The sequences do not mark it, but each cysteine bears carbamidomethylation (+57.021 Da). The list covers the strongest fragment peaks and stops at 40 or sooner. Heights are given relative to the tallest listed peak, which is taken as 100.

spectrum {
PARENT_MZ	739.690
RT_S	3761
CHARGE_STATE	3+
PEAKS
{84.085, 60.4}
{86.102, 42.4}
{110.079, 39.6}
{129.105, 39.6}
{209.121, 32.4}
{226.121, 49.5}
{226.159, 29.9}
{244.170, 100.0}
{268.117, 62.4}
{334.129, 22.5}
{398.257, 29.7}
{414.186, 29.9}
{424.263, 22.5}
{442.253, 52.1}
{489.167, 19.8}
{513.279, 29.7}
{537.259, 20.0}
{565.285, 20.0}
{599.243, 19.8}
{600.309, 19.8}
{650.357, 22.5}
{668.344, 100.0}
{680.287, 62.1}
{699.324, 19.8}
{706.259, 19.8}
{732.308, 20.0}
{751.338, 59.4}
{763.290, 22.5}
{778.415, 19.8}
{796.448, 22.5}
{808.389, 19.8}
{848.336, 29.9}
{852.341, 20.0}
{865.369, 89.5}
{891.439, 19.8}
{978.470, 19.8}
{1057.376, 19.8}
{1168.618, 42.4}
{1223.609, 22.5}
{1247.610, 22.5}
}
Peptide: KSSFDDANLAEENKPEPTPK
Confidence in the match: 90%
Elemental formula: C95H149N25O36
Calculated mass: 2216.0597 Da
Bond coverage: 6 of 19
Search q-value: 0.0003
Protein match: Sialidase (F7218_04965, A0A7K1P0K0)
Position in protein: 191-210
Neutral mass: 2216.048 Da
Interpreted peaks: y(2) (244.170), y(7) (796.448), b(6) (680.287), b(7) (751.338), b(8) (865.369), b(9) (978.470), y(2)-18 (226.159), y(4)-18 (424.263), y(6)-18 (650.357), y(12)-17^2 (668.344), b(8)-17 (848.336)

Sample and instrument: Sample details: organism: Helicobacter pylori. Enzyme: trypsin.